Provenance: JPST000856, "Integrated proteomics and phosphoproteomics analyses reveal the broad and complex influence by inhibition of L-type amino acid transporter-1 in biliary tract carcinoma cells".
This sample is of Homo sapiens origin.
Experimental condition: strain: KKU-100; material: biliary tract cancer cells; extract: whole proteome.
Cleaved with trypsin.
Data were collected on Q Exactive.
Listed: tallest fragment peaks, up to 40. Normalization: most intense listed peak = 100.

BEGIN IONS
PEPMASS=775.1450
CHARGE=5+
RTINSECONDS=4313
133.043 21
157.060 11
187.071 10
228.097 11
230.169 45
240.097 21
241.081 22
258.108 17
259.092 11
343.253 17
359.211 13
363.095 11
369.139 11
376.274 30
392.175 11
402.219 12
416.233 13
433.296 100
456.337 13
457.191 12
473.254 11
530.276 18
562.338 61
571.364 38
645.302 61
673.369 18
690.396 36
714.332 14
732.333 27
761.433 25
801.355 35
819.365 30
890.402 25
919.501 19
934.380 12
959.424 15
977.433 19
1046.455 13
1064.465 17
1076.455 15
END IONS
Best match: [TMT6plex]-EGGGDSSASSPTEEEQEQGEIGAC[Carbamidomethyl]SDEGTAQEGK[TMT6plex]
Certainty: fairly confident, 90%
Elemental formula: C147[13C]8H245N41[15N]2O70S
Error: +0.6 ppm
Matched intensity: 82%
From protein: MARCKS-related protein (MARCKSL1, P49006)
Residues: 111-144
Taxon: Homo sapiens
Precursor neutral mass: 3870.689 Da
Order not fixed by the main ion series: P11-E27, G28-T29
Annotated peaks:
mz,ion
133.04,C(cam) immonium
187.07,int GE
230.17,tag ion
240.10,int EQ-H2O
241.08,int EE-H2O
258.11,int EQ
259.09,int EE
359.21,b1
363.10,int C[Carbamidomethyl]SD
376.27,y1
416.23,b2
433.30,y2
457.19,int PTEE
473.25,b3
530.28,b4
562.34,y3
645.30,b5
673.37,y4-NH3
690.40,y4
732.33,b6
761.43,y5
801.36,b7-H2O
819.37,b7
890.40,b8
919.50,y7
959.42,b9-H2O
977.43,b9
1046.46,b10-H2O
1064.47,b10